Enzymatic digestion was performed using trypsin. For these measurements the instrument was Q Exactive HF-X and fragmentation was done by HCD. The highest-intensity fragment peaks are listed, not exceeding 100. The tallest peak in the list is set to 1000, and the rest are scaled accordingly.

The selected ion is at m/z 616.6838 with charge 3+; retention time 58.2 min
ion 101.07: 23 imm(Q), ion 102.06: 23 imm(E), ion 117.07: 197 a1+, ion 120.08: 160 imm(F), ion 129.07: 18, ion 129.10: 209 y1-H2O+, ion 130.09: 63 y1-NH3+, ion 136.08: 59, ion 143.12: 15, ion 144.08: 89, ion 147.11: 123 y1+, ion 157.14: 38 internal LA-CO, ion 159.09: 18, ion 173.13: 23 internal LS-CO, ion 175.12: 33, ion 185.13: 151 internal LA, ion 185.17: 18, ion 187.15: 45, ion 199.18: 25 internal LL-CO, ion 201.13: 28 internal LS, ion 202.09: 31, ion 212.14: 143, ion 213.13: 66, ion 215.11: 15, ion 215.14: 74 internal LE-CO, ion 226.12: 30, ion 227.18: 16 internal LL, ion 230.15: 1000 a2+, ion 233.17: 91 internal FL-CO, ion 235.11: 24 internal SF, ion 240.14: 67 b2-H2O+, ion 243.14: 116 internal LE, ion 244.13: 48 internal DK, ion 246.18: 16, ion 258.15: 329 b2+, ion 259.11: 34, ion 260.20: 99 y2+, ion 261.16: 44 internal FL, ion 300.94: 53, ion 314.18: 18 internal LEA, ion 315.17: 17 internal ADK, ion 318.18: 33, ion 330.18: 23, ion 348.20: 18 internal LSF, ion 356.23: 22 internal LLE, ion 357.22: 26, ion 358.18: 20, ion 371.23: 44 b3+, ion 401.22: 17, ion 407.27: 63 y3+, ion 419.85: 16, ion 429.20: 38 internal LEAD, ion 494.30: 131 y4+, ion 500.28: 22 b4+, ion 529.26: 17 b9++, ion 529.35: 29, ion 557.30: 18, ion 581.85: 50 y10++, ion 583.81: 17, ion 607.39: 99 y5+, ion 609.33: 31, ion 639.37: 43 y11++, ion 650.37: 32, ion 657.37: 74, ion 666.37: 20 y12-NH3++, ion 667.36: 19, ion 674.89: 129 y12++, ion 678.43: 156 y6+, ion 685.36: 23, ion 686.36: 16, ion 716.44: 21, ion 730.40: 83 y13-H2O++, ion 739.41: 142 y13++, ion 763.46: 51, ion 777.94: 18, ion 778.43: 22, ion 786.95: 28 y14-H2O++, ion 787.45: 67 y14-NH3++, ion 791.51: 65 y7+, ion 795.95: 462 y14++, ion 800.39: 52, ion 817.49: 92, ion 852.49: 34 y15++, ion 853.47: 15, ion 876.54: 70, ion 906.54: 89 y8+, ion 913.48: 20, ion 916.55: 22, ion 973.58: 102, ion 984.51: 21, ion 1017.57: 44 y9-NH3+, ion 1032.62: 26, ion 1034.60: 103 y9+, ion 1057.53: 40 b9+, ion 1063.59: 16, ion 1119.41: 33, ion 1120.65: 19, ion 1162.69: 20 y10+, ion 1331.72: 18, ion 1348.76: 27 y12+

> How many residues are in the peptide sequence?
Length: 16 residues.

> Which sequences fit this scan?
(cam)-SLLEADKQDLALSFLK
Est. probability: 85%

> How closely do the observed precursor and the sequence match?
theoretical_mz=616.6753; error=+13.8 ppm.

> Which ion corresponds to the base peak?
The peak at m/z 230.15 is the ion a2+, which here means the first 2 residues (SL), charge 1+, minus CO.

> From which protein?
Phosphoglycerate kinase (pgk, A0A1D2KJJ8, Brochothrix thermosphacta), residues 236 to 251.